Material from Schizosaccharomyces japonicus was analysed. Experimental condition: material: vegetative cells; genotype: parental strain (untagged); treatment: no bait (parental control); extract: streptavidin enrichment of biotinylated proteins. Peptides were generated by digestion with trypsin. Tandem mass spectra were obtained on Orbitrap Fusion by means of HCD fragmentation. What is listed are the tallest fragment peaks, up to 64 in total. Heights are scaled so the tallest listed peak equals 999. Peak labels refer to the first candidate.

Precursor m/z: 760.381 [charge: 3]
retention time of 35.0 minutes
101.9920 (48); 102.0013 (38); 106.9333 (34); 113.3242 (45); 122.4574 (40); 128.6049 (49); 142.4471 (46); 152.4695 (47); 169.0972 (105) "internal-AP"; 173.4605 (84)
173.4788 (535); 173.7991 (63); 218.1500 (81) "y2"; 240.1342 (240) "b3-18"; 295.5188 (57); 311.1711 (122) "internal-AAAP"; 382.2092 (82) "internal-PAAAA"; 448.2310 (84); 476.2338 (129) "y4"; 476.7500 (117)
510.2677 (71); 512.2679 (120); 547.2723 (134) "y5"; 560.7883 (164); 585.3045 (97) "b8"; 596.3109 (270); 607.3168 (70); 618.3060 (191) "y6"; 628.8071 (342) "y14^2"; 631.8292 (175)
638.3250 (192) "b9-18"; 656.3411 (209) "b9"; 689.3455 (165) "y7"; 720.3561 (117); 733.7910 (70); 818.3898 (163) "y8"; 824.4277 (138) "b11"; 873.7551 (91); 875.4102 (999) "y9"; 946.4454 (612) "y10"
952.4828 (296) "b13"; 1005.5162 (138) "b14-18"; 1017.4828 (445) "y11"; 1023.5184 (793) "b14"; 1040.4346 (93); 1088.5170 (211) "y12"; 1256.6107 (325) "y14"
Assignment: IGSGAGAAAPAAGAPAAAAGEAAAEEAK, 99%
Mods: none; Share of listed intensity explained: 71%; Cleavages seen: 15 of 27; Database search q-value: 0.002; Protein: 60S acidic ribosomal protein Rpp1-1 (rpp1b, B6K5P4); Protein positions: 62-89; Specificity: one end was not made by the enzyme